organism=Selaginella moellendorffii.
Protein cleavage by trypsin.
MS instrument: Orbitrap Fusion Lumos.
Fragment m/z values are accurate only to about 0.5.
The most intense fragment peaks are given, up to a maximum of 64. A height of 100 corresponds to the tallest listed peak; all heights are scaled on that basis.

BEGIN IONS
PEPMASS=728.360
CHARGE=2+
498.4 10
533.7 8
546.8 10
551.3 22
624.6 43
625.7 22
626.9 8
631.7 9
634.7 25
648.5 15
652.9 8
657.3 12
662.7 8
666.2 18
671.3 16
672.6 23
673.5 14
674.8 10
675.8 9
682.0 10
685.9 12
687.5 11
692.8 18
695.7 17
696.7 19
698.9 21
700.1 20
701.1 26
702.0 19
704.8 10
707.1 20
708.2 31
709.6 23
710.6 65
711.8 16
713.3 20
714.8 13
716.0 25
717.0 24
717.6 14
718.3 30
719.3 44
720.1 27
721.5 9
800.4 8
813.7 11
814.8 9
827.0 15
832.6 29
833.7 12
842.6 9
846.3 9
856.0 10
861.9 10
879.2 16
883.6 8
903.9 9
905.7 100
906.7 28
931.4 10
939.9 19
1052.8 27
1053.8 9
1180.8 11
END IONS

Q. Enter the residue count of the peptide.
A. Its length is 13 residues.

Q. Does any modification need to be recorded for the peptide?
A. No, none.

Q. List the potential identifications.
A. TSSQFPAISFNEK - high, 98%

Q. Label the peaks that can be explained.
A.
- 624.6: y5
- 905.7: y8 +PAI
- 1052.8: y9 +F
- 634.7: y11++ +SQ
- 551.3: b5
- 648.5: b6 +P
- 832.6: b8 +AI
- 1180.8: y10 or b11
- 625.7: y5 iso1
- 833.7: b8 iso1
- 906.7: y8 iso1
- 1053.8: y9 iso1